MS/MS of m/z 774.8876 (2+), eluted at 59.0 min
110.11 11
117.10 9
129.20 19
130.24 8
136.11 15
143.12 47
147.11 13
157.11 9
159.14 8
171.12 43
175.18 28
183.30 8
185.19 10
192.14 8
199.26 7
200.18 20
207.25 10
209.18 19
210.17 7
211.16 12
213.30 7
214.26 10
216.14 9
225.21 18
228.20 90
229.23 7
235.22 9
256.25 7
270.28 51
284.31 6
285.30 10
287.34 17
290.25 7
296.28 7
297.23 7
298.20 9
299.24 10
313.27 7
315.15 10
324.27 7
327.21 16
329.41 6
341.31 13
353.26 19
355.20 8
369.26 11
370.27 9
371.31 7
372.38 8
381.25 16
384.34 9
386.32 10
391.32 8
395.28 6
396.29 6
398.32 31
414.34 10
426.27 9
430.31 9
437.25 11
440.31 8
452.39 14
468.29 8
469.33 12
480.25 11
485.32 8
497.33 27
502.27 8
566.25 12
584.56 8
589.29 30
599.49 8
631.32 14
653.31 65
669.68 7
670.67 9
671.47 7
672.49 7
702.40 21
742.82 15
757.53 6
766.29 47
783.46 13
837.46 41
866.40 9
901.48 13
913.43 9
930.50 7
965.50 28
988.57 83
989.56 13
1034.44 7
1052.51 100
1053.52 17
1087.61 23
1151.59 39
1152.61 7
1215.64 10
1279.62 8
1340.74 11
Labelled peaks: 1052.51 y9 | 653.31 y5 | 270.28 b3 | 143.12 a2 | 171.12 b2 | 837.46 y7 | 1151.59 y10 | 398.32 b4 | 965.50 y8 | 175.18 y1 | 497.33 b5 | 1053.52 y9 isotope | 381.25 b4-NH3 | 783.46 b8 | 566.25 y4 | 469.33 a5 | 437.25 y3 | 480.25 b5-NH3 | 157.11 y1-H2O | 1279.62 y11 | 290.25 y2 | 1152.61 y10 isotope | 1034.44 y9-H2O
Interpretation: GIVQVSQAISEM(ox)DR
Confidence: 0.99
Modifications: oxidation on M12; Elemental formula: C63H109N19O24S; Monoisotopic mass: 1547.7614 Da; Share of listed intensity explained: 39%; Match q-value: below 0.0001; Neutral mass: 1547.761 Da; Order not fixed by the main ion series: G1-I2

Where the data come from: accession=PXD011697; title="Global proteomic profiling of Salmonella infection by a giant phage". Proteolysis: trypsin. Tandem mass spectra were obtained on Orbitrap Fusion Lumos. Fragments were measured at unit resolution, so match them within 0.5 m/z.